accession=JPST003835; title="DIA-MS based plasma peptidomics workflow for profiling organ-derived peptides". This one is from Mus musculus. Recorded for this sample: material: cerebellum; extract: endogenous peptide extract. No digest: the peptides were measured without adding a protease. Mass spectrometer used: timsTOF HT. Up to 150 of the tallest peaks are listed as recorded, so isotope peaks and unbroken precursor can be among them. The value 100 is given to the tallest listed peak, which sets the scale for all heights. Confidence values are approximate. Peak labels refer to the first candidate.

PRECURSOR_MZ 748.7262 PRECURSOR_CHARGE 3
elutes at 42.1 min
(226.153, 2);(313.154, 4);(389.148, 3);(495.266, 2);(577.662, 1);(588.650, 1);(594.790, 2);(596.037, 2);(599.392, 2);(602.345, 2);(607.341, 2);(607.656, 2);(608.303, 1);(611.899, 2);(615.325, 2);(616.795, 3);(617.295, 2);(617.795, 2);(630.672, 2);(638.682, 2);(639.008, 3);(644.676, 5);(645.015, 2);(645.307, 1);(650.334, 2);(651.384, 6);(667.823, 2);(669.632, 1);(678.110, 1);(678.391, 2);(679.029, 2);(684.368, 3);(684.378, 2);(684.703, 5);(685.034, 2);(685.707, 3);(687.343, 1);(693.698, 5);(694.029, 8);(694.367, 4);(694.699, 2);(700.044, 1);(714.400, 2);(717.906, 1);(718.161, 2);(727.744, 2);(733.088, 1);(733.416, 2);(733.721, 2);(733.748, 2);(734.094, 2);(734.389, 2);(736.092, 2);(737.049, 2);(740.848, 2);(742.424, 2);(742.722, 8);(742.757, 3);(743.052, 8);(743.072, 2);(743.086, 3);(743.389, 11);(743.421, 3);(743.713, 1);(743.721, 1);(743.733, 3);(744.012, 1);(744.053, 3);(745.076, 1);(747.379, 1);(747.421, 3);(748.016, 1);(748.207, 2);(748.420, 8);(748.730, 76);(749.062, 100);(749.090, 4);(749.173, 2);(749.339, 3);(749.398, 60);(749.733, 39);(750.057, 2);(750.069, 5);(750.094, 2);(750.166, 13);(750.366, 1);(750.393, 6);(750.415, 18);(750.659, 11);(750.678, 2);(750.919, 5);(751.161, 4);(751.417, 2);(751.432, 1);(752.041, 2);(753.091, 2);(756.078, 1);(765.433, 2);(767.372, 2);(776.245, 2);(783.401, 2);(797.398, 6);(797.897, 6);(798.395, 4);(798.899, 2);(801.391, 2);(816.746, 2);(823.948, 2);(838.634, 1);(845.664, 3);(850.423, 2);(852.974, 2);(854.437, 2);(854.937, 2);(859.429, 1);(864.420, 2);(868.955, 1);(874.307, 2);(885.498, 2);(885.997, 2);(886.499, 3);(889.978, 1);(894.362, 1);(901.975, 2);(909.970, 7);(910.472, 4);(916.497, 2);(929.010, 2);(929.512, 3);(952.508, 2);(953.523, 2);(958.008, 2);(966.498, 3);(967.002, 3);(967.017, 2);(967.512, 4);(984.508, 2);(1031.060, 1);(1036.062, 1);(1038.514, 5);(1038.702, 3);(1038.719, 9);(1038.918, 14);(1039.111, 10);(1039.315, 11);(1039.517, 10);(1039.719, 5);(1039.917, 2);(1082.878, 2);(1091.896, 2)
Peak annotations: 313.154 is y2 +FF, 651.384 is y5 +PKL, 1036.062 is y17^2+, 389.148 is b3 +(+42.01)-MNT, 616.795 is b10^2+, 740.848 is b12^2+ +TF, 797.398 is b13^2+ +L, 909.970 is b15^2+ +PK, 966.498 is b16^2+ +L, 958.008 is b16-17^2+, 1031.060 is b17-18^2+, 742.722 is p-18^3+, 617.295 is b10^2+ 13C, 617.795 is b10^2+ 13C2, 743.052 is p-18^3+ 13C, 743.389 is p-18^3+ 13C2, 743.721 is p-18^3+ 13C3, 797.897 is b13^2+ 13C, 798.395 is b13^2+ 13C2, 798.899 is b13^2+ 13C3, 910.472 is b15^2+ 13C, 967.002 is b16^2+ 13C
Sequence: (+42.01)-MNTSFTRKSHTFLPKLFF 90%
Modified residues: acetylation on the N-terminus
Molecular formula: C106H158N26O26S
Theoretical neutral mass: 2243.1561 Da
Precursor mass error: +0.3 ppm
Explained intensity: 12%
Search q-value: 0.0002
Source protein: 2',3'-cyclic-nucleotide 3'-phosphodiesterase (Cnp, P16330)
Position in protein: 1-18
Protein's organism: Mus musculus
Measured neutral mass: 2243.157 Da
Residues whose order the peaks leave open: N2-T3, S4-H10, T11-F12, P14-K15